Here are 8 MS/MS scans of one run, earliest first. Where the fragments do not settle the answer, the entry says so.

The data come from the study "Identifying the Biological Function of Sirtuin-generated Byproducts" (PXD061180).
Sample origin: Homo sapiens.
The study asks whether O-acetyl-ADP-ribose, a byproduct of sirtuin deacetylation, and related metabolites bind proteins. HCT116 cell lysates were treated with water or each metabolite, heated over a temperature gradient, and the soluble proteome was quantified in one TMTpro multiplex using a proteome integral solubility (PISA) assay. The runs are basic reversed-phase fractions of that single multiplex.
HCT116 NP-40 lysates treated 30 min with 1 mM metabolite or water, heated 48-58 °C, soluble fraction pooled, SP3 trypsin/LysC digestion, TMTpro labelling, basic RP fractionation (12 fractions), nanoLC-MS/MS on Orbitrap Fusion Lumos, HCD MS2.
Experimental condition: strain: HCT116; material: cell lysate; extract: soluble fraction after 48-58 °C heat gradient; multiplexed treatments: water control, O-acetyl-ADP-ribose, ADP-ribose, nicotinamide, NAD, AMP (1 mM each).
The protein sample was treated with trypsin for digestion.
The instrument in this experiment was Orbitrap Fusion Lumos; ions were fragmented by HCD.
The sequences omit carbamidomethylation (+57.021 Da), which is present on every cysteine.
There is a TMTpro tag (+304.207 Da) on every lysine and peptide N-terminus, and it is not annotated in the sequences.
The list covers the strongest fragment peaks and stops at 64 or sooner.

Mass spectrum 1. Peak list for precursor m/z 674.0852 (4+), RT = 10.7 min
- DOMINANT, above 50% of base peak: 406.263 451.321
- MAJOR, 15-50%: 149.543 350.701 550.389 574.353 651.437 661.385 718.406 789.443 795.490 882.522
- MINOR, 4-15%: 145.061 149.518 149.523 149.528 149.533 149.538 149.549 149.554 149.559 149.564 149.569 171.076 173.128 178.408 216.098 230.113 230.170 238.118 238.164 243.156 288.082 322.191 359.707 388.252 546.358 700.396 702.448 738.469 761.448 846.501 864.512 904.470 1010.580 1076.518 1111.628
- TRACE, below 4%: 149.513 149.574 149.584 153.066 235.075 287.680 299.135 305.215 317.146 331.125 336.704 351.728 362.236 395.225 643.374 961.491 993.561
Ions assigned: -
Assignment: unassigned

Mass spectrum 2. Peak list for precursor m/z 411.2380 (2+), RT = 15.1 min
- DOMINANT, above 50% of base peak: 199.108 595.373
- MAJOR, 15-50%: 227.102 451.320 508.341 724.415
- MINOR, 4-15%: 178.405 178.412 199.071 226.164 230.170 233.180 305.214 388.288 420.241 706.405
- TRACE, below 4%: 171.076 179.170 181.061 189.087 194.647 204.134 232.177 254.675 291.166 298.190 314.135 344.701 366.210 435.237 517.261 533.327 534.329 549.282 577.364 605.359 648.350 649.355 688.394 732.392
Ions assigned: -
Assignment: none found

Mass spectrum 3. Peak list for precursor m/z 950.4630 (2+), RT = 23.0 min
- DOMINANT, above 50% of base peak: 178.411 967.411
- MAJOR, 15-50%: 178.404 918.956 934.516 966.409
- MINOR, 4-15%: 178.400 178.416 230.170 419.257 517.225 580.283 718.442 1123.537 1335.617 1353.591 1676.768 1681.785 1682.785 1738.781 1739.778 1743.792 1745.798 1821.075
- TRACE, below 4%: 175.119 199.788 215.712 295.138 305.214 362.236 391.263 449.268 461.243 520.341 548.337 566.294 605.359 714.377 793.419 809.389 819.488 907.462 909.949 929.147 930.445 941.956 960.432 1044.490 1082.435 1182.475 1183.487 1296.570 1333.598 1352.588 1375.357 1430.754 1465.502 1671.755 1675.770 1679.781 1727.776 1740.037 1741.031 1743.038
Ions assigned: -
Assignment: no reliable match

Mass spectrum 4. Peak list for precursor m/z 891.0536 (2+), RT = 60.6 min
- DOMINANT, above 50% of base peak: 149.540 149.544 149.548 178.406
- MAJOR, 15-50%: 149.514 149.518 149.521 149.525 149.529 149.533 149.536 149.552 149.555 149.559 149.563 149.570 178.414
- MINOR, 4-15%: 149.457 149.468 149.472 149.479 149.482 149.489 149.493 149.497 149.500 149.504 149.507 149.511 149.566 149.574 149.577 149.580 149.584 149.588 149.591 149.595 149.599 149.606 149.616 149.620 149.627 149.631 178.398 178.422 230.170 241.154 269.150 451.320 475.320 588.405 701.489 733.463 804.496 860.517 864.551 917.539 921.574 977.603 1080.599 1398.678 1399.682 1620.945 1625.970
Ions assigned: -
Assignment: unidentified

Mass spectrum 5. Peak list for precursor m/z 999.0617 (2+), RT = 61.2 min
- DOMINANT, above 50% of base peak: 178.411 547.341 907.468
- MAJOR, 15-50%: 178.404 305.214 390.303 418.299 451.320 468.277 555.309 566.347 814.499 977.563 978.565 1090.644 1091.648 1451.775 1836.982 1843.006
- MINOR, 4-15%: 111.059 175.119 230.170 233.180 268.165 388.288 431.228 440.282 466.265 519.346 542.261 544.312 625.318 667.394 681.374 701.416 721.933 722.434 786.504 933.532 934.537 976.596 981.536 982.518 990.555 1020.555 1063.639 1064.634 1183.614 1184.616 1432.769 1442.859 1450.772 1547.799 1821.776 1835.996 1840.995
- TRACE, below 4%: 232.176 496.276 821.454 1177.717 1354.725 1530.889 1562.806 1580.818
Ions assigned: -
Assignment: no reliable match

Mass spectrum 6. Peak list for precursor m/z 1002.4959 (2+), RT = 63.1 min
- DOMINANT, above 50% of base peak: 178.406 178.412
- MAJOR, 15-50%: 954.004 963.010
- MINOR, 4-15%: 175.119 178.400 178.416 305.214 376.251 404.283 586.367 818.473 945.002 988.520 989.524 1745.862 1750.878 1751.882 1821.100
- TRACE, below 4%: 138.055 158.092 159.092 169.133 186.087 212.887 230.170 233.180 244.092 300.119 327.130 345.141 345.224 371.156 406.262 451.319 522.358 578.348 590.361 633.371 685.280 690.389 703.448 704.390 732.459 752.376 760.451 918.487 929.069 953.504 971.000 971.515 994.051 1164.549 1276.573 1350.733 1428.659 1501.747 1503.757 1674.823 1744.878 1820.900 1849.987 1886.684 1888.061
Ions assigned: -
Assignment: unidentified

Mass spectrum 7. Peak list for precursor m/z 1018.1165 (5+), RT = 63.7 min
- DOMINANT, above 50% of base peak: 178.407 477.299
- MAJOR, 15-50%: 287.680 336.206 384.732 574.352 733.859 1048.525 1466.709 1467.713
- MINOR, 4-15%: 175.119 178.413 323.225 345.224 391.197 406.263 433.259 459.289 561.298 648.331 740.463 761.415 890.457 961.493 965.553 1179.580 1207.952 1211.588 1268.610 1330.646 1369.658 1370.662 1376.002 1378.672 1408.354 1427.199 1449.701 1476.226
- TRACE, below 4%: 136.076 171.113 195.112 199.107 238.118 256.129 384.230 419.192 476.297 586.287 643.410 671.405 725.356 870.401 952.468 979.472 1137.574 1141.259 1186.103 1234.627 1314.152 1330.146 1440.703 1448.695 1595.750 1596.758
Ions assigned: -
Assignment: no confident match

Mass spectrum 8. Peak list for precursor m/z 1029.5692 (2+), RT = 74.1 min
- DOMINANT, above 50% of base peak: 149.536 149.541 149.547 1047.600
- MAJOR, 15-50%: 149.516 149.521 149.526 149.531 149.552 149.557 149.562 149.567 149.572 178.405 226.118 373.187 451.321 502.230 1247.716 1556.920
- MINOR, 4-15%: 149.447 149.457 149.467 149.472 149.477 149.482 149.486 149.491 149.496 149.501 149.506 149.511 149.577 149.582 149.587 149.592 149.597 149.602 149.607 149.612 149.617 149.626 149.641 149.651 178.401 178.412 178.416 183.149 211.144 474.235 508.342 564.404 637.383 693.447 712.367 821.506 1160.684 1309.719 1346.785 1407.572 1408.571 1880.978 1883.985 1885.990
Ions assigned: -
Assignment: no reliable match